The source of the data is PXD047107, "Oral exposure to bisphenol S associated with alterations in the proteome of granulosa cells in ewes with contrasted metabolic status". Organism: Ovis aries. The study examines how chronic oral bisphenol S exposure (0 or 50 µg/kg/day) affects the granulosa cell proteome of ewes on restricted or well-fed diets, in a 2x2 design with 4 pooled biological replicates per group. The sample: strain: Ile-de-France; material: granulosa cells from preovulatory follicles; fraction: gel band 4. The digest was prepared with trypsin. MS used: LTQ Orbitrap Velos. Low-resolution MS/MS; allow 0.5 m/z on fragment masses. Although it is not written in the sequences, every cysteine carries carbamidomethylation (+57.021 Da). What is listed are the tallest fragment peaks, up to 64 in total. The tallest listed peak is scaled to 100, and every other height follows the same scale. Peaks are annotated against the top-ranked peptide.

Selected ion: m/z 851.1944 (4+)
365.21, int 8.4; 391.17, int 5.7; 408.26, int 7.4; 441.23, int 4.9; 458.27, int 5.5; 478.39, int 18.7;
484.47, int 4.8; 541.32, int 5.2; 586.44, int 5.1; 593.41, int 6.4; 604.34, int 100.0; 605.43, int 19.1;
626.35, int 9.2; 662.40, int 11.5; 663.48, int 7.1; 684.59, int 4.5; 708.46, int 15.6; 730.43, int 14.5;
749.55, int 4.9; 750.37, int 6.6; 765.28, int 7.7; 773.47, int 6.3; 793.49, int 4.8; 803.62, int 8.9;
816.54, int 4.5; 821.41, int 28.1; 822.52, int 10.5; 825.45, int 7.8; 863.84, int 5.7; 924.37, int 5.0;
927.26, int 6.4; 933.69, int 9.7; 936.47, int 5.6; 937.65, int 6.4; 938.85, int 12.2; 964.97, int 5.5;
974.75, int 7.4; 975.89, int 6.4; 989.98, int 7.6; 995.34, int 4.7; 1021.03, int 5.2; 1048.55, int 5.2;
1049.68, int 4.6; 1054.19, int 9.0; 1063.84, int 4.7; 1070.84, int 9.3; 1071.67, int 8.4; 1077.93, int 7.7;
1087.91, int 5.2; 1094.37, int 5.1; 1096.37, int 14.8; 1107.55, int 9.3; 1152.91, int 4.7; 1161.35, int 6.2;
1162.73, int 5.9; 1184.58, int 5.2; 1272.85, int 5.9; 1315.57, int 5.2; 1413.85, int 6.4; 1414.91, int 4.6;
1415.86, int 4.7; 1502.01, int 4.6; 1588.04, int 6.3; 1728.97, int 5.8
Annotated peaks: none
ID: unassigned